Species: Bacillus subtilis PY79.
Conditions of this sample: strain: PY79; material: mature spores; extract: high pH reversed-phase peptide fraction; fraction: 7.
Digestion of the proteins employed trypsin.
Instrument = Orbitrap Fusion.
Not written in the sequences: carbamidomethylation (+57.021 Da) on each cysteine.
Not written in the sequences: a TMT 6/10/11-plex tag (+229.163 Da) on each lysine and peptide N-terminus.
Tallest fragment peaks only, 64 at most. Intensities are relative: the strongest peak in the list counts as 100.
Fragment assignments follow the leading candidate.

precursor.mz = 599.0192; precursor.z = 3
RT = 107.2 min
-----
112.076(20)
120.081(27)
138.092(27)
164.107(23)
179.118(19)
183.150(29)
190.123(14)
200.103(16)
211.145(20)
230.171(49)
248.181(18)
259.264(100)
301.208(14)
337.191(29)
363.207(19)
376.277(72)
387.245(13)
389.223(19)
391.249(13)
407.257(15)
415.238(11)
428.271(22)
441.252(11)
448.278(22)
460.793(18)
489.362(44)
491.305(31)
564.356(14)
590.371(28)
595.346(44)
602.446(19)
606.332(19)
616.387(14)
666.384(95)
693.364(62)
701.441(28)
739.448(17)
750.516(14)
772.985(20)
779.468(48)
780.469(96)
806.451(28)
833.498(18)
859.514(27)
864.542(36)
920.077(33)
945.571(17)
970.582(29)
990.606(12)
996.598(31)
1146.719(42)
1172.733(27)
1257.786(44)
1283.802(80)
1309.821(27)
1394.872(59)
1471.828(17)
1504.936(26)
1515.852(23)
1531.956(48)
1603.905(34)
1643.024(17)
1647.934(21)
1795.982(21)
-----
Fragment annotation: 376.277: y_1+ +K, 491.305: y_2+ +D, 606.332: y_3+ +N[Deamidated], 693.364: y_4+ +S, 806.451: y_5+ +L, 301.208: b_1+ +A, 448.278: b_2+ +F, 595.346: b_3+ +F, 666.384: b_4+ +A, 779.468: b_5+ +L, 120.081: imm F, 230.171: tag ion
Proposed peptide: AFFALPLLSN[Deamidated]DK
Probability: 99%
Chemical formula: C80[13C]8H137N15[15N]2O22
Theoretical neutral mass: 1794.0333 Da
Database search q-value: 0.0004
Protein match: DNA polymerase I (polA, O34996)
Protein positions: 19-30
Species: Bacillus subtilis